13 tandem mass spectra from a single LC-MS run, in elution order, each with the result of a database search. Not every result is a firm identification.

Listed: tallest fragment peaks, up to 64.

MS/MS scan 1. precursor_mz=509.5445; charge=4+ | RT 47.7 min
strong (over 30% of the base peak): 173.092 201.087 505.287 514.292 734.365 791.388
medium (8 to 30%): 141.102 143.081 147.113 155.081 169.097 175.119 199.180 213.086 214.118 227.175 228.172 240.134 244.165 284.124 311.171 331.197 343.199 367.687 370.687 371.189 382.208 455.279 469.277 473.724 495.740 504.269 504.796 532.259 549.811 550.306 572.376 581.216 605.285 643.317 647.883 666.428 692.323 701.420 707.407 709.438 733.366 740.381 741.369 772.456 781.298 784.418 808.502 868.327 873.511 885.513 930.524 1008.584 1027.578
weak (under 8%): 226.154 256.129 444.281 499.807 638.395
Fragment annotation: none
Candidate sequences: none found
Precursor neutral mass: 2034.149 Da

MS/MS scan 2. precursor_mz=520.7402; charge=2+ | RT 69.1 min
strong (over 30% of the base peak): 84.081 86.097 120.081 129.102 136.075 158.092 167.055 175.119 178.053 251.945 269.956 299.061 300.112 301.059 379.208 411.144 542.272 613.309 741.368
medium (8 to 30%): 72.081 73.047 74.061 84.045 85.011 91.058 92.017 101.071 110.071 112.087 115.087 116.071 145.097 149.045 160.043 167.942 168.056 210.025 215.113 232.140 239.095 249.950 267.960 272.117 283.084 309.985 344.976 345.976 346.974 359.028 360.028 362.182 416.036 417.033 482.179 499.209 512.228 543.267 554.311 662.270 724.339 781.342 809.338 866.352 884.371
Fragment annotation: y(1)+ +R (175.119); y(2)+ +G (232.140); y(3)+ +F (379.208); y(4)+ +Y (542.272); y(5)+ +A (613.309); y(6)+ +Q (741.368); b(2)+ +C[+39.9949]R (300.112); b(4)+ +QA (499.209); b(5)+ +Y (662.270); b(6)+ +F (809.338); b(7)+ +G (866.352); y(1)-NH3+ (158.092); y(2)-NH3+ (215.113); y(3)-NH3+ (362.182); y(6)-NH3+ (724.339); b(2)-NH3+ (283.084); b(3)-NH3+ (411.144); b(4)-NH3+ (482.179); a(2)+ (272.117); a(6)+ (781.342); precursor-NH3++ (512.228); immonium Q-NH3 (84.045); immonium Q (101.071); immonium R-NH3 (112.087); immonium F (120.081); immonium Y (136.075)
Candidate sequences:
1. C[+39.9949]RQAYFGR	leaning
Precursor neutral mass: 1039.466 Da

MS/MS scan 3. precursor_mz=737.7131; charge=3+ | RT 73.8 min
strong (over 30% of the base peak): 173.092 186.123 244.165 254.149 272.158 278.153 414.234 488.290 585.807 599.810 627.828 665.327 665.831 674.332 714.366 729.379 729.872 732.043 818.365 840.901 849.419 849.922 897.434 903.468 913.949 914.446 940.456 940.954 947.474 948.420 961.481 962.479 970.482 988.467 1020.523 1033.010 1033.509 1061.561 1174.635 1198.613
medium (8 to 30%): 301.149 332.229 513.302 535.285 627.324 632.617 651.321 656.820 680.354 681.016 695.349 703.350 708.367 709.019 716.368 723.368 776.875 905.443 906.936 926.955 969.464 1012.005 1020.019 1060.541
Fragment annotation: y(3)+ +GKK (332.229); y(16)++ (849.419); y(17)++ +E (913.949); y(18)++ +L (970.482); y(19)++ +V (1020.019); y(19)+++ (680.354); b(2)+ +AT (173.092); b(3)+ +V (272.158); b(18)++ (940.456); b(20)++ +GK (1033.010); y(16)-NH3++ (840.901); y(17)-NH3++ (905.443); y(18)-H2O++ (961.481); y(20)-H2O++ (1061.561); b(3)-H2O+ (254.149); a(3)+ (244.165); precursor-NH3+++ (732.043); y(16)++ isotope (849.922); y(17)++ isotope (914.446); b(18)++ isotope (940.954)
Candidate sequences:
1. ATVLESEGTRESAINVAEGKK + a sodium ion in place of a proton (+21.982 Da) (site open)	tentative
Precursor neutral mass: 2210.117 Da

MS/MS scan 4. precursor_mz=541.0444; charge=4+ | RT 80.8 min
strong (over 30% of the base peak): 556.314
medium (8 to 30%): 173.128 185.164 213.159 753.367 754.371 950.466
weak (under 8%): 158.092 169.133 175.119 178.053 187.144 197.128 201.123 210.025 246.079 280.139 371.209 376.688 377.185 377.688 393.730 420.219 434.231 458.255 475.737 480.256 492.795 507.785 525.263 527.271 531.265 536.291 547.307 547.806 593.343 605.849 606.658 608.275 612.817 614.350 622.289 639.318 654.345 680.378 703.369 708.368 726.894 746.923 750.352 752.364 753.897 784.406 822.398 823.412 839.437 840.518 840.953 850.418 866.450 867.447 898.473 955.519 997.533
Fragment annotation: y(1)+ +R (175.119); y(4)+ +AFS (480.256); b(5)+ (593.343); b(12)++ (654.345); b(14)++ +FL (784.406); b(15)++ +L (840.953); y(1)-NH3+ (158.092); precursor-H2O++++ (536.291)
Candidate sequences:
1. LRHSVPSSSQLDFLLAFSR isolated at M+1	tentative
Precursor neutral mass: 2160.148 Da (M+1 peak)

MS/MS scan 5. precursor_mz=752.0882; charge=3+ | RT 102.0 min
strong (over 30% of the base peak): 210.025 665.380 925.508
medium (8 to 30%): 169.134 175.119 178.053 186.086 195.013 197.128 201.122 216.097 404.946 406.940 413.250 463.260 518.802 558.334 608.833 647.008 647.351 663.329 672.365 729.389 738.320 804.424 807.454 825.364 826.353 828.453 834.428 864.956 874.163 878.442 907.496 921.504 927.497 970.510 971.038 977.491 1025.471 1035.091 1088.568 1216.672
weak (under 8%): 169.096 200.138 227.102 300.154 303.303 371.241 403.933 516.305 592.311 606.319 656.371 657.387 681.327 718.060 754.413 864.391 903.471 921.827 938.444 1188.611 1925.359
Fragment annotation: y(1)+ +R (175.119); y(6)+ (672.365); y(7)+ +G (729.389); y(8)+ +V (828.453); y(9)+ +P (925.508); y(9)++ (463.260); y(17)++ (864.956); y(18)++ +L (921.504); y(19)++ +V (971.038); y(20)++ +K (1035.091); b(2)+ +GQ (186.086); b(4)+ +KV (413.250); b(9)+ (878.442); b(11)+ +PI (1088.568); b(12)+ +K (1216.672); b(12)++ (608.833); b(13)++ +I (665.380); y(9)-H2O+ (907.496); b(13)-H2O++ (656.371); int. AP (169.096); int. PV-CO (169.134); int. PV (197.128); int. SGA (216.097); int. PE (227.102)
Candidate sequences:
1. GQKVLDSGAPIKIPVGPETLGR with a sodium ion in place of a proton (+21.982 Da); the site is not settled	fairly confident
Precursor neutral mass: 2253.243 Da

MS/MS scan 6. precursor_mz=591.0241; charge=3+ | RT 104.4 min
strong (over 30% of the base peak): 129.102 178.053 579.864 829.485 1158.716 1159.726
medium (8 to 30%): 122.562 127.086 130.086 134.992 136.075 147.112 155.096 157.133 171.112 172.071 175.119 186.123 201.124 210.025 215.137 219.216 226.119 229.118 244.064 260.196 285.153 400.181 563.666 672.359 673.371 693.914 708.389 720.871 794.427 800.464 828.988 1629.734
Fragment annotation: y(1)+ +K (147.112); y(2)+ +L (260.196); y(10)+ (1158.716); y(10)++ (579.864); y(12)++ +EV (693.914); y(14)++ +NV (800.464); y(15)++ +G (828.988); b(2)+ +IG (171.112); b(3)+ +N (285.153); y(1)-H2O+ (129.102); y(1)-NH3+ (130.086); int. GNVE (400.181); y(15)++ isotope (829.485); y(10)+ isotope (1159.726)
Candidate sequences:
1. IGNVEVPKDAFIKVLK isolated at M+1	fairly confident
Theoretical neutral mass: 1769.0451 Da
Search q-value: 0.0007
Precursor neutral mass: 1770.050 Da (M+1 peak)
Order not fixed by the main ion series: E5-V6, P7-V14

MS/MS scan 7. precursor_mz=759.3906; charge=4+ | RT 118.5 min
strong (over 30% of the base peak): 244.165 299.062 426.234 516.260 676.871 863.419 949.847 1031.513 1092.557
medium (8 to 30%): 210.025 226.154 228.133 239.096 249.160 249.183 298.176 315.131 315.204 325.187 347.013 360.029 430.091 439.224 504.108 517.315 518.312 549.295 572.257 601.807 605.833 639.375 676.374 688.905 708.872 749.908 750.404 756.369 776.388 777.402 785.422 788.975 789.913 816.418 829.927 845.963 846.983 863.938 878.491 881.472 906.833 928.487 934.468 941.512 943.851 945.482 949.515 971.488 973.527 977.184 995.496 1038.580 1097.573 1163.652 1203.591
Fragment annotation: y(5)+ (517.315); y(8)+ +GSD (776.388); y(9)+ +S (863.419); y(10)+ +A (934.468); y(11)+ +P (1031.513); y(11)++ (516.260); b(13)++ (676.374); b(14)++ +F (749.908); b(15)++ +C[+57.0215] (829.927); y(12)-NH3++ (572.257); b(9)-H2O+ (941.512); b(17)-NH3++ (928.487); a(2)+ (249.160); b(13)++ isotope (676.871); b(14)++ isotope (750.404)
Candidate sequences:
1. YLPKLASGEHIAAFC[+57.0215]LTEPASGSDAASIR isolated at M+2	fairly confident
Theoretical neutral mass: 3031.5073 Da
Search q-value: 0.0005
Precursor neutral mass: 3033.533 Da (M+2 peak)
Order not fixed by the main ion series: Y1-A13, L16-E18, G22-D24, A25-R29

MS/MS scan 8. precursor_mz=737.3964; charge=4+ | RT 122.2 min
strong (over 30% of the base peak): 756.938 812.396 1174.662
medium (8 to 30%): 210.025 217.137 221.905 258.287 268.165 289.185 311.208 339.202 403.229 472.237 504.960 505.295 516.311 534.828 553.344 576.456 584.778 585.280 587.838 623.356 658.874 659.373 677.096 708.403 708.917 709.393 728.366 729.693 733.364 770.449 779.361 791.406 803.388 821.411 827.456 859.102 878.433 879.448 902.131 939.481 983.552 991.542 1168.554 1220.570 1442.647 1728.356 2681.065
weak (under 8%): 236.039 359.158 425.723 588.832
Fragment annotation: y(6)+ (770.449); y(10)+ (1174.662); y(10)++ (587.838); y(11)++ +A (623.356); y(12)++ +A (658.874); y(13)++ +V (708.403); y(14)++ +P (756.938); y(14)+++ (504.960); b(6)+ (728.366); b(10)-H2O+ (1168.554); b(10)-H2O++ (584.778); b(10)-NH3++ (585.280); int. PVA (268.165); int. PVAA (339.202); y(14)+++ isotope (505.295); y(12)++ isotope (659.373)
Candidate sequences:
1. NKEIQDLEESFVPVAAPLGHPRELQK isolated at M+2	fairly confident
Theoretical neutral mass: 2943.5454 Da
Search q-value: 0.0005
Precursor neutral mass: 2945.556 Da (M+2 peak)
Order not fixed by the main ion series: N1-D6, L7-V12, P17-H20, P21-K26

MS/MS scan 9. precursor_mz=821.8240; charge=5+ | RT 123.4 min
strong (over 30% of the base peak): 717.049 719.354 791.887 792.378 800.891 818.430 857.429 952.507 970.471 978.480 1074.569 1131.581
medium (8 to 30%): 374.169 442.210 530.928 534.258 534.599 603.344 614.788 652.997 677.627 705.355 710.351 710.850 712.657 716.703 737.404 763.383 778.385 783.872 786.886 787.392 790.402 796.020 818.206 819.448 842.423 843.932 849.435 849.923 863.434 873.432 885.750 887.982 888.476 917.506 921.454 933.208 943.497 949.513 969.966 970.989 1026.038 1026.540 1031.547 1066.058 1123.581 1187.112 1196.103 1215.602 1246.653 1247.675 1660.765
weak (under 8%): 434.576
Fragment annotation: y(5)+ (603.344); y(7)+ +SQ (818.430); y(8)+ +V (917.506); y(9)+ +N (1031.547); y(11)+ +SK (1246.653); y(13)++ +NI (737.404); y(16)++ +TSL (887.982); y(17)++ +E (952.507); y(18)++ +F (1026.038); y(19)++ +P (1074.569); y(19)+++ (716.703); y(20)++ +N (1131.581); b(12)+++ (442.210); b(13)++ +L (719.354); b(14)++ +Y (800.891); b(14)+++ (534.258); b(15)++ +I (857.429); b(16)++ +Q (921.454); b(17)++ +N (978.480); b(21)++ (1215.602); y(17)-H2O++ (943.497); y(19)-NH3++ (1066.058); y(21)-NH3++ (1187.112); b(13)-H2O++ (710.351); b(13)-NH3++ (710.850); b(14)-H2O++ (791.887); b(14)-NH3++ (792.378); b(17)-NH3++ (969.966); int. PFE (374.169); y(16)++ isotope (888.476); b(17)-NH3++ isotope (970.471); y(18)++ isotope (1026.540)
Candidate sequences:
1. QGREQNKPDSSPLYIQNPFETSLNISKNVSQSQLQK isolated at M+2	fairly confident
Theoretical neutral mass: 4102.0719 Da
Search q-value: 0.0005
Precursor neutral mass: 4104.084 Da (M+2 peak)
Order not fixed by the main ion series: Q1-P12, S22-L23, N24-I25, S26-K27, S30-Q31, S32-K36

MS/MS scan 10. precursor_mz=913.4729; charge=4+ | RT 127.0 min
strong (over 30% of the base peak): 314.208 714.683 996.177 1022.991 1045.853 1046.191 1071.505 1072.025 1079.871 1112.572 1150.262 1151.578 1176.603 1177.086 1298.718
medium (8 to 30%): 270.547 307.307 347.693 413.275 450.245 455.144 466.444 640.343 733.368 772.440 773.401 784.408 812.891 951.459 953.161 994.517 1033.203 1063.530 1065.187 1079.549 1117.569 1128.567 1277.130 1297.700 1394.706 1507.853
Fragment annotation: y(3)+ +FQR (450.245); y(6)+ +PAD (733.368); y(19)++ (1022.991); y(20)++ +P (1071.505); y(20)+++ (714.683); y(22)++ +PL (1176.603); y(29)+++ (1045.853); y(30)+++ +T (1079.549); y(31)+++ +V (1112.572); y(32)+++ +I (1150.262); b(3)+ +TVI (314.208); b(4)+ +V (413.275); b(12)+ (1297.700); b(14)+ +PL (1507.853); b(12)-H2O++ (640.343); y(29)+++ isotope (1046.191)
Candidate sequences:
1. TVIVTPSQRDTVPLPPGGARGQLGNWMSPADFQR isolated at M+2	leaning
2. TVIVTPSQRDTVPLPPGGARGQLGN[+0.9840]WMSPADFQR isolated at M+1	doubtful
The 1 Da shift has two readings: isotope or deamidation.
Precursor neutral mass: 3649.862 Da (M+2 peak)

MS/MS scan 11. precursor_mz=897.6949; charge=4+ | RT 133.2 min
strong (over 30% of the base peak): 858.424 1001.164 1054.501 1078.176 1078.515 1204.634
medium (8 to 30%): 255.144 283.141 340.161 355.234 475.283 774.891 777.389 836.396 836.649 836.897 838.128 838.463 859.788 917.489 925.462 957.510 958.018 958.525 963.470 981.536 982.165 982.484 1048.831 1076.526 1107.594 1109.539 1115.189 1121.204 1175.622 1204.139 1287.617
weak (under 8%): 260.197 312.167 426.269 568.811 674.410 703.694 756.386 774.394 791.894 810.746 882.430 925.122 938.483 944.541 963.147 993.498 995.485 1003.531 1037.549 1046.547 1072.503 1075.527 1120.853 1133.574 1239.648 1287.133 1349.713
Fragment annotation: y(8)++ (475.283); y(11)+ +RED (1349.713); y(20)++ (1133.574); y(23)++ +GSY (1287.133); y(23)+++ (858.424); y(25)+++ +SL (925.122); y(26)+++ +N (963.147); y(27)+++ +G (982.165); y(28)+++ +G (1001.164); y(29)+++ +C[+57.0215] (1054.501); y(30)+++ +A (1078.176); y(31)+++ +Q (1120.853); b(3)+ +ILQ (355.234); b(4)+ +A (426.269); y(10)-H2O+ (1175.622); y(16)-NH3++ (938.483); y(25)+++ isotope (925.462); y(30)+++ isotope (1078.515)
Candidate sequences:
1. ILQAC[+57.0215]GGNSLGSYSASQGVNC[+57.0215]IREDVAAYITRR isolated at M+1	fairly confident
Theoretical neutral mass: 3585.7416 Da
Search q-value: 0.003
Precursor neutral mass: 3586.750 Da (M+1 peak)
Order not fixed by the main ion series: S9-L10, G11-Y13, S14-I22, R23-D25, V26-R33

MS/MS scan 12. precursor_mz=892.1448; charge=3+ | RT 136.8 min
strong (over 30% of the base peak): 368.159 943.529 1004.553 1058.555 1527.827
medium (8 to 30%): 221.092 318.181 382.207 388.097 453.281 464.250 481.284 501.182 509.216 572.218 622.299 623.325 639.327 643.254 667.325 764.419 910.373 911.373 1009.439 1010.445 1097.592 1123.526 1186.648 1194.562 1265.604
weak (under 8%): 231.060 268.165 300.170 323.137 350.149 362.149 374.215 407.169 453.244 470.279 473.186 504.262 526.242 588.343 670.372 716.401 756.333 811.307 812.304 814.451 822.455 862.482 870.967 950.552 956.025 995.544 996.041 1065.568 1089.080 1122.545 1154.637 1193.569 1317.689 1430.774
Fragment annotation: y(3)+ +AQR (374.215); y(5)+ +TI (588.343); y(6)+ +Q (716.401); y(9)+ +GAV (943.529); y(10)+ +N[+0.9840] (1058.555); y(11)+ +K (1186.648); y(12)+ +M (1317.689); y(13)+ +L (1430.774); y(14)+ +P (1527.827); y(14)++ (764.419); y(16)++ +NV (870.967); y(18)++ +GL (956.025); y(19)++ +P (1004.553); y(20)++ +W (1097.592); b(2)+ +YG (221.092); b(3)+ +F (368.159); b(5)+ +LW (667.325); y(19)-H2O++ (995.544); y(19)-NH3++ (996.041); y(20)-NH3++ (1089.080); b(3)-H2O+ (350.149); a(5)+ (639.327); int. PGL (268.165); int. LW (300.170); int. GFL (318.181); int. PGLN (382.207); int. PLMK (470.279); int. GFLW (504.262)
Candidate sequences:
1. YGFLWPGLNVPLMKN[+0.9840]GAVQTIAQR	confident
Theoretical neutral mass: 2673.4101 Da
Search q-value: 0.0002
Precursor neutral mass: 2673.413 Da
Order not fixed by the main ion series: Y1-G2, G7-L8, N9-V10, G16-V18, T20-I21, A22-R24

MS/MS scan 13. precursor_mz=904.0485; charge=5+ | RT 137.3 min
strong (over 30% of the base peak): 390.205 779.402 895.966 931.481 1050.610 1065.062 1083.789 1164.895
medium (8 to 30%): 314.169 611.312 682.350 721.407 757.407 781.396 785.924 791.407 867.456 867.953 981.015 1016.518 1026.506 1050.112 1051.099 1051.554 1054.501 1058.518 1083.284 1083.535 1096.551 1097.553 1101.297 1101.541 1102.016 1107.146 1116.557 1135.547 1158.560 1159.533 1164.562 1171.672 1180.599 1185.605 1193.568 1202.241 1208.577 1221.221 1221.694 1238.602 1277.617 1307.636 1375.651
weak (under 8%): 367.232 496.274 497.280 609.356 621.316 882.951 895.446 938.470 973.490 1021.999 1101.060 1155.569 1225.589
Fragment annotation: y(5)+ (611.312); y(6)+ +A (682.350); y(7)+ +P (779.402); y(7)++ (390.205); y(11)+ (1225.589); y(16)++ (882.951); y(34)+++ (1277.617); b(10)++ (621.316); b(23)++ (1375.651); b(29)+++ (1135.547); b(30)+++ +S (1164.562); y(12)-NH3+ (1307.636); b(30)+++ isotope (1164.895)
Candidate sequences:
1. VQHYRELLDSLPMDAYTHGC[+57.0215]ILHPELTVDSMIPAYATTR isolated at M+2	tentative
Precursor neutral mass: 4515.206 Da (M+2 peak)

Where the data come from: The study covers Homo sapiens and Mus musculus. Peptides were generated by digestion with trypsin. The measurements were made on Q Exactive.